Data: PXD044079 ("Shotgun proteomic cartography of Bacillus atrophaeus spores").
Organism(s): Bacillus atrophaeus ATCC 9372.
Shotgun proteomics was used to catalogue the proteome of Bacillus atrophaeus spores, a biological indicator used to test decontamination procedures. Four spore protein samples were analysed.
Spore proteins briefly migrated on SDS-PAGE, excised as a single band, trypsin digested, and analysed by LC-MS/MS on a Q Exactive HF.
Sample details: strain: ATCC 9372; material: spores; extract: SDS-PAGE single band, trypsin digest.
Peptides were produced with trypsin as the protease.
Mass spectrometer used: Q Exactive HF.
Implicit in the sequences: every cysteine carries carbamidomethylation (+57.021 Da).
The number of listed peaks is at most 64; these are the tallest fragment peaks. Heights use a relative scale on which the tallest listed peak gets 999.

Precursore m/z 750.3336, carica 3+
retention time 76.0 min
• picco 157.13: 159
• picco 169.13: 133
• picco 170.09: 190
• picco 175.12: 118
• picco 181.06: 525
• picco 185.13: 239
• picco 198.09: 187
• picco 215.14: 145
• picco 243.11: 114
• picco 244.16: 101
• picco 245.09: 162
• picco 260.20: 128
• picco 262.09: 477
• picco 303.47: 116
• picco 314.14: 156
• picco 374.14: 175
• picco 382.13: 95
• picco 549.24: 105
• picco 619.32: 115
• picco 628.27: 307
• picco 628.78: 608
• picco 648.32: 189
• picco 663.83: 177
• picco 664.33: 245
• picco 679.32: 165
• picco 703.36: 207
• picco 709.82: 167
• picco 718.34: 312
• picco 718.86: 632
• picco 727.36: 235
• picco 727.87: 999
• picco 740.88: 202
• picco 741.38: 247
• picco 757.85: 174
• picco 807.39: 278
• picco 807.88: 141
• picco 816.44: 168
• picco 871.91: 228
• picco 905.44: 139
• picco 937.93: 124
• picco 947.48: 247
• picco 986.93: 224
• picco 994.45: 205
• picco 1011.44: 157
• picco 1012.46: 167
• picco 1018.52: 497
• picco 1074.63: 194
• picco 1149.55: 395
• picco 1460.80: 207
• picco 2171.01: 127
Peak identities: 198.09 -> b2-CH4SO; 260.20 -> y2; 262.09 -> b2; 703.36 -> y6; 757.85 -> y13 2+; 807.39 -> y14 2+; 816.44 -> y7; 871.91 -> y15 2+; 947.48 -> y8; 994.45 -> y17 2+; 1018.52 -> y9; 1149.55 -> y10
Sequence: NM(+15.99)NMEVNNHMAMIEENAIK
P(correct): 98%
Modifications: oxidation on M2 | Formula: C90H149N27O32S4 | Calculated mass: 2247.9745 Da | Bond coverage: 10 of 18 | Organism: Bacillus atrophaeus | Measured neutral mass: 2247.979 Da